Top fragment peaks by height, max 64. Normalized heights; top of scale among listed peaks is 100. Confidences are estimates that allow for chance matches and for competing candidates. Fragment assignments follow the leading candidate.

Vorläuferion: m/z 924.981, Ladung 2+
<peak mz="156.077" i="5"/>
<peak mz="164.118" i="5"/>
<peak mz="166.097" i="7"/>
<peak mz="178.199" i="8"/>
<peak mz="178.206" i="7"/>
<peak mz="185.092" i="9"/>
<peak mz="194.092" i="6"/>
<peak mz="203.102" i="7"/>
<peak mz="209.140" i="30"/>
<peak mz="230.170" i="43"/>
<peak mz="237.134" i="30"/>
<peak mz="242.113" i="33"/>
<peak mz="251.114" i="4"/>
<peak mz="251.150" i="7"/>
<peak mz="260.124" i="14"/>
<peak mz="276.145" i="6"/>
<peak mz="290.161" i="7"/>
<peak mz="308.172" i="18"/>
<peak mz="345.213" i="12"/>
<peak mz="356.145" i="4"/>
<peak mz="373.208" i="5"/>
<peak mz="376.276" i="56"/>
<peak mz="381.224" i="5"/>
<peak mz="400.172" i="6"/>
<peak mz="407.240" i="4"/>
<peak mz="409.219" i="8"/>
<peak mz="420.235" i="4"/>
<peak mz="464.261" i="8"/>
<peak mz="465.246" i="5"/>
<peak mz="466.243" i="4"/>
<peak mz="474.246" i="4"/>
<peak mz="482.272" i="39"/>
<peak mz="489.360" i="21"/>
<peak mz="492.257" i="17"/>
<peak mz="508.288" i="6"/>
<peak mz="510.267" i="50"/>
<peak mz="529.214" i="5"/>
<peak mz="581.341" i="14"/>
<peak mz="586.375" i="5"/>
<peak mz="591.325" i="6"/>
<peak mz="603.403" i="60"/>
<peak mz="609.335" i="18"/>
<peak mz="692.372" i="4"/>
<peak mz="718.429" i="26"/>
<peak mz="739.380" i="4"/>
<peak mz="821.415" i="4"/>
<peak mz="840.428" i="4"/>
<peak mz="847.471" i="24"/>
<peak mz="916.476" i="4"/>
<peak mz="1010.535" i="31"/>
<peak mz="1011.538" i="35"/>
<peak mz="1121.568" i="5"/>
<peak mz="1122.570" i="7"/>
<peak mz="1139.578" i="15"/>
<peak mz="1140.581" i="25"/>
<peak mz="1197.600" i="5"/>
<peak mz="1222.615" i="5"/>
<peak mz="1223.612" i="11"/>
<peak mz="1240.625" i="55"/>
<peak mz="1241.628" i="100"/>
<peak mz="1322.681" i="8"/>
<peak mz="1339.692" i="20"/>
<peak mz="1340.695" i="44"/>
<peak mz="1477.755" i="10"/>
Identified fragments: y1 = 376.276, y2 = 489.360, y3 = 603.403, y4 = 718.429, y5 = 847.471, y6 = 1010.535, y7 = 1139.578, y8 = 1240.625, y9 = 1339.692, b2 = 203.102, b3 = 260.124, b4 = 373.208, b5 = 510.267, b6 = 609.335, y3-NH3 = 586.375, y7-H2O = 1121.568, y8-H2O = 1222.615, b2-H2O = 185.092, b3-H2O = 242.113, b5-H2O = 492.257, b6-H2O = 591.325, b7-H2O = 692.372, b8-H2O = 821.415, a4 = 345.213, a5 = 482.272, a6 = 581.341, int. HV-CO = 209.140, int. HV = 237.134, int. LH = 251.150, int. GLH = 308.172, int. GLHV = 407.240, int. TGLH = 409.219, intact tag = 230.170, y6 isotope = 1011.538, y7-H2O isotope = 1122.570
Candidates, best first:
* TTGLHVTEYEDNLK[+229.1629] (prob. 99%)
Mods: a TMT 6/10/11-plex tag on K14
Chemical formula: C78[13C]4H130N19[15N]O28
Matched intensity: 70%
Cleavages seen: 12 of 13
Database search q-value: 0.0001
Protein: Electron transfer flavoprotein-ubiquinone oxidoreductase, mitochondrial (Etfdh, Q921G7)
Position in protein: 426-439
Organism: Mus musculus
Measured neutral mass: 1847.947 Da
Stretches of unproven order: none

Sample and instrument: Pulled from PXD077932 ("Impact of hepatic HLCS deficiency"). Source species: Mus musculus. Enzyme used for proteolysis: trypsin. The fragmentation method was HCD, and the measurements were made on Orbitrap Fusion Lumos.